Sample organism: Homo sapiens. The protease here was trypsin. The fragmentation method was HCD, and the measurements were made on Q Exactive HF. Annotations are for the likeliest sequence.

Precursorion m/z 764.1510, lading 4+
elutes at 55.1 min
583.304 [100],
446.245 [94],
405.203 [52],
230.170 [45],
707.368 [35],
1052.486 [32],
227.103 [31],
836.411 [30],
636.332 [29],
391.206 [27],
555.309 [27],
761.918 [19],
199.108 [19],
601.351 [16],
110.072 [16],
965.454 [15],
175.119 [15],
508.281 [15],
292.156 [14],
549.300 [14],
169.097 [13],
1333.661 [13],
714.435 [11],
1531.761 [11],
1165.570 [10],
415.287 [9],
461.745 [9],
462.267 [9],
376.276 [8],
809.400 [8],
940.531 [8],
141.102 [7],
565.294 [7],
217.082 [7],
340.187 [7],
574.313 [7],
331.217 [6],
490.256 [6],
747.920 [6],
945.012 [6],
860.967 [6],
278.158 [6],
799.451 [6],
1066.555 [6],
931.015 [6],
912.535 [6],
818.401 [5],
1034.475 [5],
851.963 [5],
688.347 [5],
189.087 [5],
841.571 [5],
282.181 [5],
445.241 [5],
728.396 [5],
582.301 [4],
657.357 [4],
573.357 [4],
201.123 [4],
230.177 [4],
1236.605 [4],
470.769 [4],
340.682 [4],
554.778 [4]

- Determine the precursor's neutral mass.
  A neutral mass of 3052.575 Da follows from (m/z − 1.00728) × 4.

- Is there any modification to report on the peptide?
  Yes, report a TMT 6/10/11-plex tag on the N-terminus and a TMT 6/10/11-plex tag on K10.

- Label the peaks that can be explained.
  175.119 [y1 +R], 462.267 [y4 +SSI], 549.300 [y5 +S], 636.332 [y6 +S], 707.368 [y7 +A], 836.411 [y8 +E], 965.454 [y9 +E], 1052.486 [y10 +S], 1236.605 [y12 +AL], 1333.661 [y13 +P], 1531.761 [y15 +PT], 1066.555 [y19²⁺], 331.217 [b1 +[TMT6plex]-T], 446.245 [b2 +D], 583.304 [b3 +H], 292.156 [b3²⁺], 340.682 [b4²⁺ +P], 809.400 [b5 +E], 405.203 [b5²⁺], 461.745 [b6²⁺ +I], 490.256 [b7²⁺ +G], 554.778 [b8²⁺ +E], 1165.570 [b9 +G], 761.918 [b10²⁺ +K[TMT6plex]], 508.281 [b10³⁺], 860.967 [b12²⁺ +PT], 574.313 [b12³⁺], 945.012 [b14²⁺ +PA], 445.241 [y4-NH3], 818.401 [y8-H2O], 1034.475 [y10-H2O], 565.294 [b3-H2O], 851.963 [b12-H2O²⁺], 555.309 [a3], 141.102 [int(PA-CO)], 169.097 [int(PA)], 189.087 [int(SE-CO)], 199.108 [int(PT)], 201.123 [int(LS)], 217.082 [int(SE)], 227.103 [int(PE)], 282.181 [int(PAL)], 340.187 [int(PEI)], 415.287 [int(GK[TMT6plex])], 601.351 [int(GEGK[TMT6plex])], 110.072 [imm. H], 230.170 [intact tag]

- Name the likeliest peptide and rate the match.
  [TMT6plex]-TDHPEIGEGK[TMT6plex]PTPALSEEASSSSIR (confidence 0.99)

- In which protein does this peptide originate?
  MICOS complex subunit MIC60 (IMMT, Q16891), residues 171 to 195.

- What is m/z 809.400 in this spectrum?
  m/z 809.400 represents b5, namely the first 5 residues (TDHPE), charge 1+.

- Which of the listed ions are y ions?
  y1, y4, y5, y6, y7, y8, y9, y10, y12, y13, y15 and y19.

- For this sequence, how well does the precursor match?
  The calculated value is m/z 764.1502, and the resulting error is +1.0 ppm.